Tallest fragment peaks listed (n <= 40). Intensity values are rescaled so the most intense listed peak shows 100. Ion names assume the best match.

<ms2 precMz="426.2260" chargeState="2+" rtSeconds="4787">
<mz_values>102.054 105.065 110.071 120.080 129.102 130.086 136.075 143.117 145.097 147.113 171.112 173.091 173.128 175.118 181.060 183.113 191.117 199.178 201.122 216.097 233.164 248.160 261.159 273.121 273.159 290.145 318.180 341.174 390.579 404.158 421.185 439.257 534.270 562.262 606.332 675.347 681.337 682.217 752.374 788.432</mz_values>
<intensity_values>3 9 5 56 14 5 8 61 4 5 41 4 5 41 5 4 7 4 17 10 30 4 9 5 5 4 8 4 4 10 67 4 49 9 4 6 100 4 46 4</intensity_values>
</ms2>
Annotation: 175.118 -> y1 +R; 290.145 -> y2 +D; 421.185 -> y3 +M; 534.270 -> y4 +I; 681.337 -> y5 +F; 341.174 -> y5(2+); 752.374 -> y6 +A; 171.112 -> b2 +VA; 318.180 -> b3 +F; 273.121 -> y2-NH3; 404.158 -> y3-NH3; 143.117 -> a2; 233.164 -> internal FI-CO; 261.159 -> internal FI; 120.080 -> imm F
Candidates, best first: {"VAFIMDR": "very high, 99%"}
Modified residues: none
Elemental formula: C38H62N10O10S
Error: +0.4 ppm
Explained intensity: 78%
Backbone bonds with an ion: 6 of 6
Neutral mass: 850.437 Da
Residues the ladder does not order: none

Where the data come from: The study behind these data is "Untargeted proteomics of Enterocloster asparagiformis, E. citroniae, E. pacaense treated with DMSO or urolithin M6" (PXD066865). Sample conditions: material: cell lysate; treatment: vehicle (DMSO); time: 4 h. Protease for the digest: trypsin. Data acquired on Orbitrap Fusion.